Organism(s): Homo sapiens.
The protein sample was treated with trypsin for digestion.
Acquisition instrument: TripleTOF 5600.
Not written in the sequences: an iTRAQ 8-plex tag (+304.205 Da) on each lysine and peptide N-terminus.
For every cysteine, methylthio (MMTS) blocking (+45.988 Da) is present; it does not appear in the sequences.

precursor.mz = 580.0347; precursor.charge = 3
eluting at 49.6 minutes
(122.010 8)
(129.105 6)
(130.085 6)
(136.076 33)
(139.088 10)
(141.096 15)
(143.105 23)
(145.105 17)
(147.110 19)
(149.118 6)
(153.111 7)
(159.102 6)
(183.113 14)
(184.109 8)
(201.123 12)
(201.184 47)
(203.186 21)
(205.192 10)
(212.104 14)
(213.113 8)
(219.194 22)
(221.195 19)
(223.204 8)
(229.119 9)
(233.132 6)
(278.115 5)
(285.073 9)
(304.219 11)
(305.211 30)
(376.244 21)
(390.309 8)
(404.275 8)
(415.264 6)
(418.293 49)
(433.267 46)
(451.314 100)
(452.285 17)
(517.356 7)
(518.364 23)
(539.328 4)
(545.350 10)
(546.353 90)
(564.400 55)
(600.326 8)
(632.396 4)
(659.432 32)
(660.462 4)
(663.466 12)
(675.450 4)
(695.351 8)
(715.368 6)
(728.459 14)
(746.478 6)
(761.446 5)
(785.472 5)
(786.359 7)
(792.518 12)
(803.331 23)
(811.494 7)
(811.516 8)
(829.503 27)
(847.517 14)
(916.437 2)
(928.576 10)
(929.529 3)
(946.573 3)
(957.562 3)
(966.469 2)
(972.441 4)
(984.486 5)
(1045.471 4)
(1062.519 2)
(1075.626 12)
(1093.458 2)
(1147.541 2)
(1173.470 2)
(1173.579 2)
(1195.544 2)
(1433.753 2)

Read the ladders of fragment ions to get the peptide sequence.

The precursor's neutral mass is 1737.082 Da, given m/z 580.0347 and charge 3+.

y series, C-terminal residue first, counted from water plus a proton (19.018):
y1 451.314: +432.296 = K(+304.21)
y2 564.400: +113.086 = L/I
y3 663.466: +99.066 = V
y4 792.518: +129.052 = E
Delta (MH+ - last y): 945.57 = an unresolved gap

We read the b series from the N-terminus, starting from a proton (1.007):
b1 376.244: +375.237 = A with the terminal +304.21
b2 433.267: +57.023 = G
b3 546.353: +113.086 = L/I
b4 659.432: +113.079 = L/I
b5 746.478: +87.046 = S
b6 847.517: +101.039 = T
b7 946.573: +99.056 = V
b8 1075.626: +129.053 = E
Last b -> MH+ - H2O (whole peptide): 644.45 = an unresolved gap

The matching sequence is AGIISTVEVLK, which has a calculated mass of 1737.086 Da. Caveat: nothing in these steps tells L from I.

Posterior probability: 0.99
Assigned peaks: y1 451.314 | y2 564.400 | y3 663.466 | y4 792.518 | b1 376.244 | b2 433.267 | b3 546.353 | b4 659.432 | b5 746.478 | b6 847.517 | b7 946.573 | b8 1075.626 | b2-H2O 415.264 | b5-H2O 728.459 | b6-H2O 829.503 | b7-H2O 928.576 | a3 518.364 | internal IS-H2O 183.113 | internal IS 201.123 | internal VE 229.119 | cleaved tag 305.211